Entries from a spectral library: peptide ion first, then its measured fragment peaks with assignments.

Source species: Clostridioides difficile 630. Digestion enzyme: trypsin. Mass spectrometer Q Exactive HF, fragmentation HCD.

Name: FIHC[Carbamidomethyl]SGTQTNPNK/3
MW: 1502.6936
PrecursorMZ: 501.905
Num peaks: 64
101.072 170 imm Q
110.072 612 imm H
120.081 822 imm F
129.066 74
129.103 663 y1-H2O
130.087 174 y1-NH3
133.043 79 imm C(cam)
136.076 78
147.113 212 y1
155.093 62
166.061 56
167.082 73
175.119 77
184.108 88 int(NP-CO)
185.092 60
195.077 94
212.103 344 int(NP)
212.332 53
213.087 129
216.098 107 int(TN)
226.119 75
230.114 100 int(TQ)
233.165 417 a2
235.119 64
239.114 124
244.130 81 y2-NH3
251.149 113 int(IH)
261.157 222 b2
274.187 165
276.165 65
288.203 75
296.134 61
298.098 258 int(HC[Carbamidomethyl])
307.143 61
323.172 119
340.197 84 y3-H2O
341.182 197 y3-NH3
342.178 79 y6-H2O^2
358.209 999 y3
379.176 97
379.672 55
393.175 115 b7-H2O^2
398.219 290 b3
401.685 146
425.178 189
455.226 73 y4-NH3
457.203 54 b8-H2O^2
472.252 210 y4
525.186 140
530.257 58 a4
543.206 57
558.248 64 b4
573.301 471 y5
613.272 63 b11-H2O^2
638.274 62
666.318 65
671.253 61
684.333 253 y6-NH3
701.367 104 y6
702.303 173 b6
724.296 62
785.342 150 b7-H2O
803.355 102 b7
841.429 124 y8-H2O
ID confidence: 0.99